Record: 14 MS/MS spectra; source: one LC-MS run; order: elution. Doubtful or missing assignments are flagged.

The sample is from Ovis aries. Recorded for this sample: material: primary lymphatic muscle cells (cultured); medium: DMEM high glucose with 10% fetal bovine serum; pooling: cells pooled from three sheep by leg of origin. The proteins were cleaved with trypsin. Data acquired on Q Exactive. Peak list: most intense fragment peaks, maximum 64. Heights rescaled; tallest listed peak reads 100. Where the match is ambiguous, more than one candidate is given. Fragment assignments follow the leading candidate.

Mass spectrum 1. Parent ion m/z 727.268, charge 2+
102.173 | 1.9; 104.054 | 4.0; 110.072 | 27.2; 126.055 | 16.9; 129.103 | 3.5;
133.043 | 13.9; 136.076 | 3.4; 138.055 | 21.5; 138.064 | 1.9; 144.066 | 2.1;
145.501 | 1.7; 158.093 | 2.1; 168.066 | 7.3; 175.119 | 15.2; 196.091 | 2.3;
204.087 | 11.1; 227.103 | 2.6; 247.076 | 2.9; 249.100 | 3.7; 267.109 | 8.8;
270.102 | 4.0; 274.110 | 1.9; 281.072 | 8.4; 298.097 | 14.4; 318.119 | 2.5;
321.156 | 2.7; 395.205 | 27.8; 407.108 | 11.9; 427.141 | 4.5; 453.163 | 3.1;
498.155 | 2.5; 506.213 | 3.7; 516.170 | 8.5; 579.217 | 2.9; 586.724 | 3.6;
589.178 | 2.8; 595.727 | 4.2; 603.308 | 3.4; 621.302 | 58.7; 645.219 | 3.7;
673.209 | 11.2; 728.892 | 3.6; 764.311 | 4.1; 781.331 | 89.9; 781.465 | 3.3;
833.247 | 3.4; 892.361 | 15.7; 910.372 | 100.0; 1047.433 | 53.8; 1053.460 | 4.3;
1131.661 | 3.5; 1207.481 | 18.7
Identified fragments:
- y1 +R, 175.119
- y3 +GY, 395.205
- y5 +PE, 621.302
- y6 +C(+57.02), 781.331
- y7 +E, 910.372
- y8 +H, 1047.433
- y9 +C(+57.02), 1207.481
- b2 +MD, 247.076
- b3 +C(+57.02), 407.108
- b5 +HE, 673.209
- b6 +C(+57.02), 833.247
- y1-NH3, 158.093
- y2-NH3, 321.156
- y6-NH3, 764.311
- y7-H2O, 892.361
- y9-NH3(2+), 595.727
- a5, 645.219
- int PE, 227.103
- int HE-H2O, 249.100
- int HE, 267.109
- int C(+57.02)H-CO, 270.102
- int C(+57.02)H, 298.097
- int C(+57.02)HE, 427.141
- immonium M, 104.054
- immonium H, 110.072
- immonium C(cam), 133.043
- immonium Y, 136.076
Proposed peptide: MDC(+57.02)HEC(+57.02)PEGYR
Confidence in the match: firm, 99%
Observed mass: 1452.521 Da

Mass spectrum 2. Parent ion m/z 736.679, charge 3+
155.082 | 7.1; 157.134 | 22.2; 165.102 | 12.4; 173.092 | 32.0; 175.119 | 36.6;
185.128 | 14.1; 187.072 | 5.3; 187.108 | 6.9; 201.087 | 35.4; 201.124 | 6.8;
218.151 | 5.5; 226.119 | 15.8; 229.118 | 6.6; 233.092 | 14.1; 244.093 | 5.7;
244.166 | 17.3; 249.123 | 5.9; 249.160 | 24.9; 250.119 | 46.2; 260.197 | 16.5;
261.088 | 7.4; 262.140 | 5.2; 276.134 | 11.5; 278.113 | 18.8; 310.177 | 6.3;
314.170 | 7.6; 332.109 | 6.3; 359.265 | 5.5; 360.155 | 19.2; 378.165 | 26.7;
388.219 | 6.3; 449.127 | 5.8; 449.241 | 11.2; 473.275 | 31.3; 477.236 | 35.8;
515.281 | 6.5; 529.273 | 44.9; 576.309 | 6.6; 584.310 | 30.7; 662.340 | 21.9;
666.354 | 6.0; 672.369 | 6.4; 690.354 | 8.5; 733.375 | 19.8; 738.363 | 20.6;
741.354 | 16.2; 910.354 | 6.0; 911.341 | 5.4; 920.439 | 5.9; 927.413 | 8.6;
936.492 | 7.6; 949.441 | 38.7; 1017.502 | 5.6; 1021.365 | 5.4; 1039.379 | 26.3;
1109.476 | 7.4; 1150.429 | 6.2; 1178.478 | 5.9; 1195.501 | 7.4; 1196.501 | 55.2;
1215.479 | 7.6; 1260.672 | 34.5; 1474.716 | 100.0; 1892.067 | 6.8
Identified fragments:
- y2 +PK, 244.166
- y3(2+) +E, 187.108
- y6 +PGG, 584.310
- y9 +SHK, 936.492
- y12 +PQV, 1260.672
- y13(2+) +A, 666.354
- b2 +AE, 201.087
- a2, 173.092
Proposed peptide: AEVDMDTDAPQVSHKPGGEPK
Confidence in the match: fair, 75%
Observed mass: 2207.015 Da

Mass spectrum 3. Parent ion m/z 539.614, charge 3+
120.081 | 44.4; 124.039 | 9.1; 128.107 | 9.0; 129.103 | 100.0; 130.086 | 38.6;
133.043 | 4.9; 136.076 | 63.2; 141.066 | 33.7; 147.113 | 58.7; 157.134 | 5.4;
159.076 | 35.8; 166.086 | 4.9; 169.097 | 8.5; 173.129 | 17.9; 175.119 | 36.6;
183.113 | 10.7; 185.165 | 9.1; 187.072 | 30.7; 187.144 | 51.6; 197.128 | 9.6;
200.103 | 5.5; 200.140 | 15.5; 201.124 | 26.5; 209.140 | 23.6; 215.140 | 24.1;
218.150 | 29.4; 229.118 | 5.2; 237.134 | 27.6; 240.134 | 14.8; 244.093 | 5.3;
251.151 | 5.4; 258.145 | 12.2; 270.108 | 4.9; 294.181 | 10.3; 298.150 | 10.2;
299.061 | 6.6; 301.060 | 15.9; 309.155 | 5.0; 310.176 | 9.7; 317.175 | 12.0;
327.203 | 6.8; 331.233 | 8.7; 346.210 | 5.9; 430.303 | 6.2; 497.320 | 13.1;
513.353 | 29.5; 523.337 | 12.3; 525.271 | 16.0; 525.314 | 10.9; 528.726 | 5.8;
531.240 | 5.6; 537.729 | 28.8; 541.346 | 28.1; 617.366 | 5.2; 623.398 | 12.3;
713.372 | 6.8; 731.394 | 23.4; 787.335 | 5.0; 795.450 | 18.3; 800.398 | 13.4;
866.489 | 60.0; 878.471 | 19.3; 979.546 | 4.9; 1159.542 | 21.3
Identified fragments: -
Proposed peptide: not identified
Observed mass: 1615.820 Da

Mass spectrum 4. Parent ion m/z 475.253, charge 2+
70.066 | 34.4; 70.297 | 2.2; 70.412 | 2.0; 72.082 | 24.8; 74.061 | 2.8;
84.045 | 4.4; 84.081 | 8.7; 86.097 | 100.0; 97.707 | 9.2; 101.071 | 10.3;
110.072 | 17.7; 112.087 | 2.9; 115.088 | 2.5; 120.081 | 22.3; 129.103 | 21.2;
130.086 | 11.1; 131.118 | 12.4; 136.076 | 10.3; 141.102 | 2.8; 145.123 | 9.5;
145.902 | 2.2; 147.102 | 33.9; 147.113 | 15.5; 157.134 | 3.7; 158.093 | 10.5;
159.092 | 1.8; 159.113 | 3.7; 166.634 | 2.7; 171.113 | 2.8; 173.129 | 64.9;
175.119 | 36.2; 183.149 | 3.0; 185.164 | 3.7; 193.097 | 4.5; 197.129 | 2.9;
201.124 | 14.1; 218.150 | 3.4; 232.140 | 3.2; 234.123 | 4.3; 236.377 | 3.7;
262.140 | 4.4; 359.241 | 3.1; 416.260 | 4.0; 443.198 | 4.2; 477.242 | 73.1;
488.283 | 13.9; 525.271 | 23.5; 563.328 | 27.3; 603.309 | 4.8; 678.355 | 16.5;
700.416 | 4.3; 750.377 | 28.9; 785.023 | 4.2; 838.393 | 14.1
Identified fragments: -
Proposed peptide: no reliable match
Observed mass: 948.491 Da

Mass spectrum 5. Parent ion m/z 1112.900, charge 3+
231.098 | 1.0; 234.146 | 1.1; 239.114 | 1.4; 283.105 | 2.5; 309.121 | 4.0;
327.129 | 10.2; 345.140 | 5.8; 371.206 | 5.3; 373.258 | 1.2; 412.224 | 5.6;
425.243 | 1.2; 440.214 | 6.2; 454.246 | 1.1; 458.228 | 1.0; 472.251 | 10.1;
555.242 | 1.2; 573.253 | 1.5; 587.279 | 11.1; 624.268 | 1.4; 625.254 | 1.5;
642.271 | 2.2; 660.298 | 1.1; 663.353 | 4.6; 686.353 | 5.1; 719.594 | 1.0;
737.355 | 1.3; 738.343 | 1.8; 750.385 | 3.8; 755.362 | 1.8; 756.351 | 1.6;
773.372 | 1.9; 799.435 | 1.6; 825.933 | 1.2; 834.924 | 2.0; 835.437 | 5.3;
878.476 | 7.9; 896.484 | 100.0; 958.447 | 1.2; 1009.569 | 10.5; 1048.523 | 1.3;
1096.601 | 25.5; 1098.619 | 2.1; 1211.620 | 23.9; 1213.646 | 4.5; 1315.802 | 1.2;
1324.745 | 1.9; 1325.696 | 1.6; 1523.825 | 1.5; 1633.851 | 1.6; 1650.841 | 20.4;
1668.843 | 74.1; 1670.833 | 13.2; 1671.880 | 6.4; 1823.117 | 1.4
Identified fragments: -
Proposed peptide: not identified
Observed mass: 3335.678 Da

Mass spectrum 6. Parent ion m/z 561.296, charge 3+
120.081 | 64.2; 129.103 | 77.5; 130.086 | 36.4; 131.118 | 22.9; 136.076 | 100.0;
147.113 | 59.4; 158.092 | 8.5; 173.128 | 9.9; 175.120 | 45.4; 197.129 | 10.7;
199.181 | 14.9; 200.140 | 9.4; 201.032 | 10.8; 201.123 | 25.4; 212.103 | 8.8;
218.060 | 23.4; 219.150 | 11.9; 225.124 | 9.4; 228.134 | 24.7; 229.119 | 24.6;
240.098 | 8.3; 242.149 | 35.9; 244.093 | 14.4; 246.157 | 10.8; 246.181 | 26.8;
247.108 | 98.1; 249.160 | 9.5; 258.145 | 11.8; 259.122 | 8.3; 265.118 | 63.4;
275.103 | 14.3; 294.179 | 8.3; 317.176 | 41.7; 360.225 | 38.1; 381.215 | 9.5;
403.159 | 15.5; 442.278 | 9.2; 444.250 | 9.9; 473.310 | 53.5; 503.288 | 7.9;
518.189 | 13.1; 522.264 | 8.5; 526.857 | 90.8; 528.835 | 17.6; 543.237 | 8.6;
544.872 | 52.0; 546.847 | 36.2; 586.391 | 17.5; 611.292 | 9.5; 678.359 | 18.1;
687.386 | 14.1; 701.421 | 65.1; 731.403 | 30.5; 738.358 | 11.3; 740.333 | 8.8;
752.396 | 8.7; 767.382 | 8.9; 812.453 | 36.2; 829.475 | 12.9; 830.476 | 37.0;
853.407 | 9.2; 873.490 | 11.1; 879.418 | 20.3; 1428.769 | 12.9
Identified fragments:
- y1 +R, 175.120
- y2 +A, 246.157
- y5(2+) +VLE, 294.179
- y7 +LE, 829.475
- b8, 853.407
- y1-NH3, 158.092
- y7-NH3, 812.453
Proposed peptide: KGC(+57.02)GHAELLEVLEAR
Confidence in the match: tentative, 45%
Observed mass: 1680.866 Da

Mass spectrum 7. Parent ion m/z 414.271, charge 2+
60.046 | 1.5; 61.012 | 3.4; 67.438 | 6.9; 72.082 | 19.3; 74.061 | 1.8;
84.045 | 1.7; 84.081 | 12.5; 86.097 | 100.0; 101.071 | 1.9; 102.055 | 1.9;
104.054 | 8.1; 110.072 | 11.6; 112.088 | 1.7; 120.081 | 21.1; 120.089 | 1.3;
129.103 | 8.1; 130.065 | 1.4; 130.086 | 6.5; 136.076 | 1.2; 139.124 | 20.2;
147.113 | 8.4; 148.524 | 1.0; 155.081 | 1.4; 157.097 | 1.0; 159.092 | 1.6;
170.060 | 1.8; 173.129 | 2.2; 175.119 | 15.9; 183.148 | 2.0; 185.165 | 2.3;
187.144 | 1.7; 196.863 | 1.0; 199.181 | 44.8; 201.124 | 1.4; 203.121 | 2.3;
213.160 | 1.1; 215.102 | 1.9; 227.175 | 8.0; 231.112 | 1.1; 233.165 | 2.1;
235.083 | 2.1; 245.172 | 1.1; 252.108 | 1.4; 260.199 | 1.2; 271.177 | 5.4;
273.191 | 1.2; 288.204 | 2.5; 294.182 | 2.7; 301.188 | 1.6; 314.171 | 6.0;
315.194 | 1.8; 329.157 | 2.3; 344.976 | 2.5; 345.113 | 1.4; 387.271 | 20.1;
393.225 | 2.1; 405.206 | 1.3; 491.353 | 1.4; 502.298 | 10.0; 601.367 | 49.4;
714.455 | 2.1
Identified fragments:
- y1 +R, 175.119
- y2 +I, 288.204
- y3 +V, 387.271
- y4 +D, 502.298
- y5 +V, 601.367
- y5(2+), 301.188
- y6 +I, 714.455
- b2 +LI, 227.175
- y2-NH3, 271.177
- a2, 199.181
- int IV-CO, 185.165
- int IV, 213.160
- int VD, 215.102
- int VDV, 314.171
- immonium V, 72.082
- immonium L/I, 86.097
- immonium R-NH3, 112.088
Proposed peptide: LIVDVIR
Confidence in the match: good, 90%
Observed mass: 826.527 Da

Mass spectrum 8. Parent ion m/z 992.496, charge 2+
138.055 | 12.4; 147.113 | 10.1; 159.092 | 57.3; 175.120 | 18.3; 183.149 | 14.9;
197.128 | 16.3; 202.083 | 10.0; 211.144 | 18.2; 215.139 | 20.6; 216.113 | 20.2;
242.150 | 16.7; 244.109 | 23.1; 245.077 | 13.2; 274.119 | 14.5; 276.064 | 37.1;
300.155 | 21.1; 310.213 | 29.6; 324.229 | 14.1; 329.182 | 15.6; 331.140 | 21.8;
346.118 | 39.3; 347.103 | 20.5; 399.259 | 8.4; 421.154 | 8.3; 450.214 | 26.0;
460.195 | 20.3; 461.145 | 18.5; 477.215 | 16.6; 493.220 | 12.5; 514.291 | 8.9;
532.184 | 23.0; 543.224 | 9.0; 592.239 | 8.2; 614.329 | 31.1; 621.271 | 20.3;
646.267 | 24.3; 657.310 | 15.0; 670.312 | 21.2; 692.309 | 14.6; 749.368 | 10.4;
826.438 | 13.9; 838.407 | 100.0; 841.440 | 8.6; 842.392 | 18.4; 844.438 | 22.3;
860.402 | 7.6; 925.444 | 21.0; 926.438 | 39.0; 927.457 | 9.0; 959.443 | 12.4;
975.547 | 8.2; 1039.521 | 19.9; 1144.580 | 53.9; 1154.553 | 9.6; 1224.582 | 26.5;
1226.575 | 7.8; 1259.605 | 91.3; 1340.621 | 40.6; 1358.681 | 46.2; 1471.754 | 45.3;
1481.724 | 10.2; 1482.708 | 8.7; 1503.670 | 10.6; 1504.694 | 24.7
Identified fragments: -
Proposed peptide: none found
Observed mass: 1982.977 Da

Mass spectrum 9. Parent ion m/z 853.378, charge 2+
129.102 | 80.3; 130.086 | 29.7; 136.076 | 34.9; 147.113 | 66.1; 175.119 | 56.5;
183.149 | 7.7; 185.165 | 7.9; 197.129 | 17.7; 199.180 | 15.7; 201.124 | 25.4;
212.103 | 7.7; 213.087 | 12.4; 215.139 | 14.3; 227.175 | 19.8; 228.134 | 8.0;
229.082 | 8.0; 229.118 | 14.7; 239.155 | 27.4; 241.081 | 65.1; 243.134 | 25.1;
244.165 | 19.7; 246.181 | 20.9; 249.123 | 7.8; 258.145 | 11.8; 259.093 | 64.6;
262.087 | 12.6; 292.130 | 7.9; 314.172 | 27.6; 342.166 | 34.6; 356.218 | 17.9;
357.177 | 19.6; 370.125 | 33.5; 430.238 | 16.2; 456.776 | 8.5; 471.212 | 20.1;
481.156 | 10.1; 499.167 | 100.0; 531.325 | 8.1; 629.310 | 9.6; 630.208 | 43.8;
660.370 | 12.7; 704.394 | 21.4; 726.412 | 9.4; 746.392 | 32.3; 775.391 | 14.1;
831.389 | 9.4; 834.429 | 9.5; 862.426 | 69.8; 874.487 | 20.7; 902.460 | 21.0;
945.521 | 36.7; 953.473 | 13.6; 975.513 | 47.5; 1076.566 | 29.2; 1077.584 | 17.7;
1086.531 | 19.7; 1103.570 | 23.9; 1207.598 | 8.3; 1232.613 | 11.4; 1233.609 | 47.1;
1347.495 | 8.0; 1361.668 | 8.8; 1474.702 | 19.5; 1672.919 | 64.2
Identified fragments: -
Proposed peptide: unknown
Observed mass: 1704.741 Da

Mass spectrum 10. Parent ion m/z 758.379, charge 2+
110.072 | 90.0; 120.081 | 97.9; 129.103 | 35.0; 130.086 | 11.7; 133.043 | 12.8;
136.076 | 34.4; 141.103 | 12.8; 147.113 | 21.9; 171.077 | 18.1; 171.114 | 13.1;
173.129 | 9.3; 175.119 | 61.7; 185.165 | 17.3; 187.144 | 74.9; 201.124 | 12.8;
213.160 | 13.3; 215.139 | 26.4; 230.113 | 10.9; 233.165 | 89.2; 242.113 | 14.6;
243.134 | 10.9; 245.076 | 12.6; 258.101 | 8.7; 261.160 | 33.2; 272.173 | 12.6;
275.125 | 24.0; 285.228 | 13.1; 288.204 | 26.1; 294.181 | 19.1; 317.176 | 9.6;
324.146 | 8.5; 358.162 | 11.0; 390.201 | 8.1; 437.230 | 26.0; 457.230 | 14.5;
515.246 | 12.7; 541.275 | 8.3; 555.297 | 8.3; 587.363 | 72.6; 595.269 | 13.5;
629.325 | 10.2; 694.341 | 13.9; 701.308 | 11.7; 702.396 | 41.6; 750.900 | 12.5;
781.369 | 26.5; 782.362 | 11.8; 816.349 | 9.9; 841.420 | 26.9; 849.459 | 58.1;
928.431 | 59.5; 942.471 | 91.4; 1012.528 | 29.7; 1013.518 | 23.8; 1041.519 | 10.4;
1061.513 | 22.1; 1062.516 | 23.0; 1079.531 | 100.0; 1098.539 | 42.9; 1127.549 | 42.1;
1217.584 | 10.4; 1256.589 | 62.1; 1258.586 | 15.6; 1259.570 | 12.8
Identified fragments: -
Proposed peptide: no confident match
Observed mass: 1514.743 Da

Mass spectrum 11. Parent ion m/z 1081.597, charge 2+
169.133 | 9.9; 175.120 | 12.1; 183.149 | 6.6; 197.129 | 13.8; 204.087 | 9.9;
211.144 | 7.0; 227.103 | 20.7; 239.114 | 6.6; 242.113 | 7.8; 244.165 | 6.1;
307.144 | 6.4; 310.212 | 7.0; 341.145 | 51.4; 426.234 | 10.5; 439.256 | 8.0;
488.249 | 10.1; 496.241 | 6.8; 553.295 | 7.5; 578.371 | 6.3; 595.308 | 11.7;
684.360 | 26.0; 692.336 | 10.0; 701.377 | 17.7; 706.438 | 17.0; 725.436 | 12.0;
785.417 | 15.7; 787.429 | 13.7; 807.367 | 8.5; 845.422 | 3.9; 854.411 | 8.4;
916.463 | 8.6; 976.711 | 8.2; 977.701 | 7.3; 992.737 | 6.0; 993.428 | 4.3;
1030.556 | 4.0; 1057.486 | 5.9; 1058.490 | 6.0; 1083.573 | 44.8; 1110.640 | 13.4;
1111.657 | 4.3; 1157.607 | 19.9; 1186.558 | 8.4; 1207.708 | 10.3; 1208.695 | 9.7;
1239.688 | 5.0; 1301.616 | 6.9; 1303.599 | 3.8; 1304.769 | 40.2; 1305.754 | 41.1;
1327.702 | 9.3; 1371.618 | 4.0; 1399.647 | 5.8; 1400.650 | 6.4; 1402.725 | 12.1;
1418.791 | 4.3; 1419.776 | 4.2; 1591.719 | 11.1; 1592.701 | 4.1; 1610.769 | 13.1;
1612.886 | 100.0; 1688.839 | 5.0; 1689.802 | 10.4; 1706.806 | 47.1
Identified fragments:
- y2 +PK, 244.165
- y6, 684.360
- y7 +T, 785.417
- y10 +LIV, 1110.640
- y11 +P, 1207.708
- y12 +P, 1304.769
- y13 +N, 1418.791
- y13-NH3(2+), 701.377
Proposed peptide: AAYPVLENPPLIVTPSQQPK
Confidence in the match: fair, 70%
Observed mass: 2161.179 Da

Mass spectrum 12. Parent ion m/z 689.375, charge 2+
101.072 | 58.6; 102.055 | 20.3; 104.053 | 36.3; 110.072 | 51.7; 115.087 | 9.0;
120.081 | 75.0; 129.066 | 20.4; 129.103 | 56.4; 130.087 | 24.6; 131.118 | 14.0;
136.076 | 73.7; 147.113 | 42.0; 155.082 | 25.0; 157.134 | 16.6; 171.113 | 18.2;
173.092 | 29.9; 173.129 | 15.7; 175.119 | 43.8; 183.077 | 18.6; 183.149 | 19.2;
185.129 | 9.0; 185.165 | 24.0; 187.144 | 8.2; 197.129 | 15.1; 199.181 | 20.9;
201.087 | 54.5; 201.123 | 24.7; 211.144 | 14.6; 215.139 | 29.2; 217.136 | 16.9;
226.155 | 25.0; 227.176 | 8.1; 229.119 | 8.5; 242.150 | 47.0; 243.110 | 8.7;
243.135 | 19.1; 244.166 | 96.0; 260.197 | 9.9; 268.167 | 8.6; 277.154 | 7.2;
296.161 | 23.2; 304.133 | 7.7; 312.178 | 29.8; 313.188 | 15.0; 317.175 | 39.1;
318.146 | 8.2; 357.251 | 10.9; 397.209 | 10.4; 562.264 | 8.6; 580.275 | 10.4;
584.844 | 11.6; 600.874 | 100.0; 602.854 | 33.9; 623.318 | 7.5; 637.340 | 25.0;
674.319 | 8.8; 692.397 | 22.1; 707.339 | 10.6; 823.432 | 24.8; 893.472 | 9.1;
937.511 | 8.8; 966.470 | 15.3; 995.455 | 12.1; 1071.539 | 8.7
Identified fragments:
- y1 +K, 147.113
- y2 +P, 244.166
- y3 +L, 357.251
- y6 +ATY, 692.397
- y7 +M, 823.432
- b2 +EA, 201.087
- y1-H2O, 129.103
- y1-NH3, 130.087
- y2-H2O, 226.155
- b2-H2O, 183.077
- b3-H2O, 296.161
- a1, 102.055
- a2, 173.092
- int MAT, 304.133
- int ALQ, 313.188
- immonium Q, 101.072
- immonium M, 104.053
- immonium Y, 136.076
Proposed peptide: EALQLMATYLPK
Confidence in the match: good, 85%
Observed mass: 1376.735 Da

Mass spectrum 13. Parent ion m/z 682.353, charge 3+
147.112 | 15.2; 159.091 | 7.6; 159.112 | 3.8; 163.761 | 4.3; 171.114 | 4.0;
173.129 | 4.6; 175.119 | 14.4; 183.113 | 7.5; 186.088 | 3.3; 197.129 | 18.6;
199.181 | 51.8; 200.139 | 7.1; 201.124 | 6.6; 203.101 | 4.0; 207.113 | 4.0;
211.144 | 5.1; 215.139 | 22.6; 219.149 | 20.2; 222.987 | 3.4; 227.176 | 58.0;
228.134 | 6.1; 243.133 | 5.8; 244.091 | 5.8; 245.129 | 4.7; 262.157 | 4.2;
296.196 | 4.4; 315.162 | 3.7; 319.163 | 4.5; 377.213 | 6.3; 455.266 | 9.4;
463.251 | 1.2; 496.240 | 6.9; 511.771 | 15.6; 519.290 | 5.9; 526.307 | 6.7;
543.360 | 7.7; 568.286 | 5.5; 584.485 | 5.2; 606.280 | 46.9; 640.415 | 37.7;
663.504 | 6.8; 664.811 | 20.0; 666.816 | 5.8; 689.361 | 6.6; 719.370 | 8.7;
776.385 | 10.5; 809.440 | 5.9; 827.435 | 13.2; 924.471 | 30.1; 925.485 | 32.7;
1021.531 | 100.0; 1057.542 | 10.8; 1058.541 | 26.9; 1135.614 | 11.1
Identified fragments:
- y1 +R, 175.119
- y3 +TT, 377.213
- y6 +GGD, 606.280
- y7 +I, 719.370
- y8 +G, 776.385
- b2 +EL, 243.133
- a2, 215.139
Proposed peptide: ELFSPLHALNFGIGGDTTR
Confidence in the match: fair, 75%
Observed mass: 2044.037 Da

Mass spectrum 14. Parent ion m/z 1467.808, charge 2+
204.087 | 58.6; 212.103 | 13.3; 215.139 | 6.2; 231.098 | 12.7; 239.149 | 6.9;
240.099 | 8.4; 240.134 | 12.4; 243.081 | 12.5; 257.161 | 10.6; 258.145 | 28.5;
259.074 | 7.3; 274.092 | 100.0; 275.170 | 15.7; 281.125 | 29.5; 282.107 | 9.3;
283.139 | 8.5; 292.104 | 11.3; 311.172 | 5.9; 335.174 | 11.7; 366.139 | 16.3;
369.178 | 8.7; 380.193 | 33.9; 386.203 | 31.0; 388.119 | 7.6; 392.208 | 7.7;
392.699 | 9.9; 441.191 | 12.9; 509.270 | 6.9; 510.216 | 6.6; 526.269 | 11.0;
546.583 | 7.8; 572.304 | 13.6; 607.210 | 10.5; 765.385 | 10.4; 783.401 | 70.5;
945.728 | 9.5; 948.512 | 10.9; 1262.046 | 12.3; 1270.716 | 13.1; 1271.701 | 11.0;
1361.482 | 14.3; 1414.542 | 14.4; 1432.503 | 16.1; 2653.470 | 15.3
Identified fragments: -
Proposed peptide: no confident match
Observed mass: 2933.601 Da